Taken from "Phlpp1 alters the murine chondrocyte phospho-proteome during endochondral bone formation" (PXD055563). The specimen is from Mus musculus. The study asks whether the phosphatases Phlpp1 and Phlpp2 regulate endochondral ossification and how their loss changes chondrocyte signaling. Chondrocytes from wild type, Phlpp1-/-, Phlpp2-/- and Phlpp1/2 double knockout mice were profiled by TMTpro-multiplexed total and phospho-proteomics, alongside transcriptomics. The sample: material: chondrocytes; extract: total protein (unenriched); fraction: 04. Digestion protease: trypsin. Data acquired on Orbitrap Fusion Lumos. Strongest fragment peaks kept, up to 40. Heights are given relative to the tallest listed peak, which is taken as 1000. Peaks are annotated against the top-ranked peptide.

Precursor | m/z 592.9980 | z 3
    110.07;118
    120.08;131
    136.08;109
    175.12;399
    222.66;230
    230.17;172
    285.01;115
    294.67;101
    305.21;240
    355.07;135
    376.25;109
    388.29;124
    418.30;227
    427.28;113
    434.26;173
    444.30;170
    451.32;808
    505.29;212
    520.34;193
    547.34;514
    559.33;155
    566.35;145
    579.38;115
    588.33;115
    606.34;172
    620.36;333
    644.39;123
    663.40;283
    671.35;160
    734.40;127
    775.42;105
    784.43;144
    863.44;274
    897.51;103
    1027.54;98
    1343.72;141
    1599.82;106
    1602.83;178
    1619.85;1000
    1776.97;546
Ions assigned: 175.12 y1, 222.66 y3^2, 305.21 intact tag, 427.28 y3-NH3, 434.26 b1, 444.30 y3, 505.29 b2, 559.33 y4, 588.33 b3-H2O, 606.34 b3, 671.35 y5-NH3, 734.40 b4, 784.43 y6-NH3, 863.44 b5, 897.51 y7-NH3, 1343.72 y11, 1776.97 parent
Top hit: [+304.2071]-EATQELIEDLRR, firm, 99%
Modifications: a TMTpro tag on the N-terminus; Chemical formula: C69[13C]7H130N20[15N]2O26; Intensity explained: 39%; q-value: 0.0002; Protein's organism: Mus musculus; Precursor neutral mass: 1775.972 Da; Residues whose order the peaks leave open: L6-E8, L10-R11